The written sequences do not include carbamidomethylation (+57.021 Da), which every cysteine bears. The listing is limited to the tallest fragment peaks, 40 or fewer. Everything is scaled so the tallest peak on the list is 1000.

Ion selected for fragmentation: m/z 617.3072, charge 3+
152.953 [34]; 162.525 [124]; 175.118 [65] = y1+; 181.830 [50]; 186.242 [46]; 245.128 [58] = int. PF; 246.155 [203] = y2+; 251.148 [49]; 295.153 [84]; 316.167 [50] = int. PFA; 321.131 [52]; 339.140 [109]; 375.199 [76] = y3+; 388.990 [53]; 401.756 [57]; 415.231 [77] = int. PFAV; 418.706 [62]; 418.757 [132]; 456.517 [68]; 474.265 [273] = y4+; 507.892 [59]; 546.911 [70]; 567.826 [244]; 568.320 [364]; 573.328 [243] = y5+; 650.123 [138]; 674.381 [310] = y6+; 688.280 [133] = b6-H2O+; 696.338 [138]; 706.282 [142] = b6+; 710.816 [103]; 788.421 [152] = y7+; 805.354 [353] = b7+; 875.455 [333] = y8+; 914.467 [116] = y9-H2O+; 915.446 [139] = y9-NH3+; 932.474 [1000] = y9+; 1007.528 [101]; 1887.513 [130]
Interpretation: ECTPFAVIGSNTVVEAR
Est. probability: 99%
Other candidates: none
Formula: C79H128N22O27S
Monoisotopic mass: 1848.9040 Da
Explained intensity: 62%
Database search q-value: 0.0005
Precursor neutral mass: 1848.900 Da
Residues whose order the peaks leave open: E1-A6

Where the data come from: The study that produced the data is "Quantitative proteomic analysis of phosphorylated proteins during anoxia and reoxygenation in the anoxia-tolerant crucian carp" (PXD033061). Material from Carassius carassius was analysed. Cleavage enzyme: trypsin. For these measurements the instrument was Q Exactive.